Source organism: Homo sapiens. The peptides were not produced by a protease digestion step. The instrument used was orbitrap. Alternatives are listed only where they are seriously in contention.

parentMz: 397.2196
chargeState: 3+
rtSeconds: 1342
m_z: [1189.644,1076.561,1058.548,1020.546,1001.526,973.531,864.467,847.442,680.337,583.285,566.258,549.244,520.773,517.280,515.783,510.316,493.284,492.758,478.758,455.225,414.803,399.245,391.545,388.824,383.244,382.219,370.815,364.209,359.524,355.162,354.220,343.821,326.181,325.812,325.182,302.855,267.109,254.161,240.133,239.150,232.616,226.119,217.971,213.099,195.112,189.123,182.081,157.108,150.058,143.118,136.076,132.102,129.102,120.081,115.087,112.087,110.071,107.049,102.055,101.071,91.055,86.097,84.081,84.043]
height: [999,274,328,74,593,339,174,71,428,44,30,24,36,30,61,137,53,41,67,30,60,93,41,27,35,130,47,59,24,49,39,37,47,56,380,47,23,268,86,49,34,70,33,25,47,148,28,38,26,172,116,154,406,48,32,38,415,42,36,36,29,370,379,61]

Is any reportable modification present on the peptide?
None to report.

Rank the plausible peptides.
RPQKPQEHGL
Match confidence: 0.99
Competing matches: none

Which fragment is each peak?
1189.64 is parent | 1001.53 is b_8 | 680.34 is y_6 | 110.07 is imm(H) | 84.08 is imm(K-NH3) | 86.10 is imm(L/I) | 973.53 is a_8 | 1058.55 is b_9 | 254.16 is b_2 | 864.47 is b_7 | 132.10 is y_1 | 189.12 is y_2 | 510.32 is b_4 | 382.22 is b_3 | 847.44 is b_7-NH3 | 226.12 is PQ internal | 364.21 is b_3-H2O | 493.28 is b_4-NH3 | 355.16 is PQE internal | 326.18 is y_3 | 583.29 is y_5 | 391.55 is parent-NH3^3 | 492.76 is b_8-NH3^2 | 112.09 is imm(R-NH3) | 102.06 is imm(E) | 520.77 is b_9-H2O^2 | 101.07 is imm(Q) | 455.23 is y_4 | 517.28 is y_9^2 | 566.26 is y_5-NH3 | 549.24 is PQEHG internal | 267.11 is EH internal

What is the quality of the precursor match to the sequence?
The error is +0.5 ppm, given a calculated m/z of 397.2194.

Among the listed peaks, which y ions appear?
y1, y2, y3, y4, y5, y6 and y9.

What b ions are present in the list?
b2, b3, b4, b7, b8 and b9.